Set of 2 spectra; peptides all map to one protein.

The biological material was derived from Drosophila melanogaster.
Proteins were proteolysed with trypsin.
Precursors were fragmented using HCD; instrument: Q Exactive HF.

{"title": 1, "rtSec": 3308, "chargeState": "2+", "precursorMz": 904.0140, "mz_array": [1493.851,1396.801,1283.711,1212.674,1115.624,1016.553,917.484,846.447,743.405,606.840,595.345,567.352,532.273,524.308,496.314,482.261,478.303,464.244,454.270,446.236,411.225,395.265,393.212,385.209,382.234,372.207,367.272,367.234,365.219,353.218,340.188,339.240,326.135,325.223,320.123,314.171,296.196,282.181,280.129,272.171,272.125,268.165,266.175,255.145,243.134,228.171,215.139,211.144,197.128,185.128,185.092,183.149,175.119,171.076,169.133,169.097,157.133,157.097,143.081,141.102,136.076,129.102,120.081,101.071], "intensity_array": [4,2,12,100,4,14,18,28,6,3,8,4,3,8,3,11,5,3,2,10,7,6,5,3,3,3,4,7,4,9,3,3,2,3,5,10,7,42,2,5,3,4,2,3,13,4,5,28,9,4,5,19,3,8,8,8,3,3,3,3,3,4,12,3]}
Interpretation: IEAPLAPVVAPVYSQPR (confident)
What each peak is: y1 175.119, y2 272.171, y7 846.447, y8 917.484, y9 1016.553, y10 1115.624, y11 1212.674, y11++ 606.840, y12 1283.711, y13 1396.801, y14 1493.851, b2 243.134, b3 314.171, b4 411.225, b5 524.308, b6 595.345, y2-NH3 255.145, b4-H2O 393.212, a2 215.139, a5 496.314, a6 567.352, internal AP-CO 141.102, internal LA-CO 157.133, internal AP 169.097, internal PV-CO 169.133, internal PL-CO 183.149, internal LA 185.128, internal PV 197.128, internal PL 211.144, internal APV 268.165, internal APL 282.181, internal PVV 296.196, internal APLA 353.218, internal APVV 367.234, internal PLAPV 478.303, imm(Q) 101.071, imm(Y) 136.076

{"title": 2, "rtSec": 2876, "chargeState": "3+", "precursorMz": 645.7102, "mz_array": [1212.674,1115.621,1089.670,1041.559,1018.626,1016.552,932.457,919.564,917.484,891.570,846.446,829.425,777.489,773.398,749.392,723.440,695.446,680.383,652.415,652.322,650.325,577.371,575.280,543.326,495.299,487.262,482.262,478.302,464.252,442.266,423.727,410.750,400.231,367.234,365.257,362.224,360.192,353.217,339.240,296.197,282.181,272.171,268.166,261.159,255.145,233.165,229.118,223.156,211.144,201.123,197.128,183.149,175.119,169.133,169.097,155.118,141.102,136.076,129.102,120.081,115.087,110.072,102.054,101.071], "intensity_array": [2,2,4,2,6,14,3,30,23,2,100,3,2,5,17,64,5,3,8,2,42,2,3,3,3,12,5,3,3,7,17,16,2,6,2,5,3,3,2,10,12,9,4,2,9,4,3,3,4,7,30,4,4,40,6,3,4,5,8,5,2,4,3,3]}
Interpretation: KIEAPLAPVVAPVYSQPR (confident)
What each peak is: y1 175.119, y2 272.171, y3 400.231, y4 487.262, y5 650.325, y6 749.392, y7 846.446, y7++ 423.727, y8 917.484, y9 1016.552, y10 1115.621, y11 1212.674, b4 442.266, b7 723.440, b7++ 362.224, b8++ 410.750, b9 919.564, b10 1018.626, b11 1089.670, y2-NH3 255.145, y7-NH3 829.425, b3-H2O 353.217, b5-H2O++ 261.159, a7 695.446, a9 891.570, internal AP-CO 141.102, internal AP 169.097, internal PV-CO 169.133, internal PL-CO 183.149, internal PV 197.128, internal PL 211.144, internal APV 268.166, internal APL 282.181, internal PVV 296.197, internal PVY 360.192, internal APVV 367.234, internal PLAPV 478.302, internal PVYSQ 575.280, internal PLAPVV 577.371, imm(Q) 101.071, imm(E) 102.054, imm(Y) 136.076

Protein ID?
Chorion protein S36 (Cp36, P07182).

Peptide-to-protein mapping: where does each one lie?
KIEAPLAPVVAPVYSQPR (220-237), IEAPLAPVVAPVYSQPR (221-237).

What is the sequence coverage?
In residues: 18 of 284, or 6%.